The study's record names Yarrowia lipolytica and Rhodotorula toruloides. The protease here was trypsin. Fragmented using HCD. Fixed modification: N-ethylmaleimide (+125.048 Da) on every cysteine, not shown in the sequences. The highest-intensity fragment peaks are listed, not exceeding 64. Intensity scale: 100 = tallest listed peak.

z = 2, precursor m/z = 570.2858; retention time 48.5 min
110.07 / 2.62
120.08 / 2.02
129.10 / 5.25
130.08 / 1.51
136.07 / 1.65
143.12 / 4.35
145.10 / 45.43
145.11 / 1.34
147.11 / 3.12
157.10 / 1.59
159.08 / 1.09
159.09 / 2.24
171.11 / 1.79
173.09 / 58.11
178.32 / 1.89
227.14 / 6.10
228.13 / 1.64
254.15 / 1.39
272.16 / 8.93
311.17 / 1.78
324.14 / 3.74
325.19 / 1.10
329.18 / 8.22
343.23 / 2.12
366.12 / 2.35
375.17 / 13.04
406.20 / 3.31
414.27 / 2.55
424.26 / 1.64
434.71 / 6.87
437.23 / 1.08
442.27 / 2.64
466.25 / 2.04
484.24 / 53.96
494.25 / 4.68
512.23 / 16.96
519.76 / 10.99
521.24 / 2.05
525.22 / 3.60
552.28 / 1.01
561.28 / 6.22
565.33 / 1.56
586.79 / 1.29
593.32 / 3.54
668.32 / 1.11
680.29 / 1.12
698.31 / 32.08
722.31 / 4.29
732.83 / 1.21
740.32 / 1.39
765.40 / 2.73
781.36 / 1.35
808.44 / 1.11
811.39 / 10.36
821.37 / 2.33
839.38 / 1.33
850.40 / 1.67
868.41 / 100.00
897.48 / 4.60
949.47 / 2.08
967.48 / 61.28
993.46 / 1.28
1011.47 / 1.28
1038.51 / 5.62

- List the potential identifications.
  TAVGIWHCK, very strong, 99%

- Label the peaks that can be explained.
  y1 147.11
y2 375.17
y3 512.23
y4 698.31
y5 811.39
y5(2+) 406.20
y6 868.41
y6(2+) 434.71
y7 967.48
y7(2+) 484.24
y8 1038.51
y8(2+) 519.76
b2 173.09
b3 272.16
b4 329.18
b5 442.27
b7 765.40
b8 993.46
y1-H2O 129.10
y1-NH3 130.08
y4-H2O 680.29
b3-H2O 254.15
b4-H2O 311.17
b5-H2O 424.26
a2 145.10
a5 414.27
parent-H2O(2+) 561.28
int. AV-CO 143.12
int. VG 157.10
int. AV 171.11
int. AVG 228.13
int. WH 324.14
int. HC 366.12
int. IWH 437.23
immonium H 110.07
immonium W 159.09

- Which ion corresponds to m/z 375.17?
  The peak at m/z 375.17 is y2: the last 2 residues (CK), charge 1+.

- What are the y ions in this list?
  y1, y2, y3, y4, y5, y6, y7 and y8.

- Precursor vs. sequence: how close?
  Against the calculated m/z of 570.2870, the error is -2.0 ppm.